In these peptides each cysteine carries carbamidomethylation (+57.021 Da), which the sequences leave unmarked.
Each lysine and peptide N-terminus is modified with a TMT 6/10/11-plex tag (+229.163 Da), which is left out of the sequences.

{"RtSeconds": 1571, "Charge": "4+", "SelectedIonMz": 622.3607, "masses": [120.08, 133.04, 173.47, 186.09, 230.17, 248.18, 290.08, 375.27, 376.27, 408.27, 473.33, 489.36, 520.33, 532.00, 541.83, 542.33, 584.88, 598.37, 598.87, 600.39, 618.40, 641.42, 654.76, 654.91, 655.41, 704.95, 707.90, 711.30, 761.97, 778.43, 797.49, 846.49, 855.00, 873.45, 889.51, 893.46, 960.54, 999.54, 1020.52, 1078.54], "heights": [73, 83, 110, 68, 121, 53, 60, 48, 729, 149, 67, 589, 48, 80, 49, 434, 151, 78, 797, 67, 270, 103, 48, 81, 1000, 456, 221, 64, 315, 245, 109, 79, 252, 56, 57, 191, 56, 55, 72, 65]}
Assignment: DLKPGNLLVNADCELK (secure)
Calculated mass: 2485.4183 Da
Error: -1.8 ppm
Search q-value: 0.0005
Protein's organism: Chaetomium thermophilum
Measured neutral mass: 2485.414 Da
Order not fixed by the main ion series: D1-K3, P4-N6
Annotated peaks:
y1 376.27
y2 489.36
y3 618.40
y4 778.43
y5 893.46
y7 1078.54
b3++ 408.27
b6++ 542.33
b7++ 598.87
b8++ 655.41
b9++ 704.95
b10++ 761.97
b11++ 797.49
b12++ 855.00
b14++ 999.54
y3-H2O 600.39
b12-NH3++ 846.49
internal NA 186.09
internal CE 290.08
immonium C(cam) 133.04
cleaved tag 230.17

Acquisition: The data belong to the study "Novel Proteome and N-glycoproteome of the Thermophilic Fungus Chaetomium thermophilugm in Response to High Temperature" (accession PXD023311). The sample was sourced from Thermochaetoides thermophila. Experimental condition: strain: CGMCC 3.17990; material: mycelium; medium: CCM medium; time: 3 days growth; temperature: 30, 50 and 55 °C mixed in one TMT set; fraction: 5. Peptides were generated by digestion with trypsin. Spectra from Q Exactive Plus, fragmentation method HCD.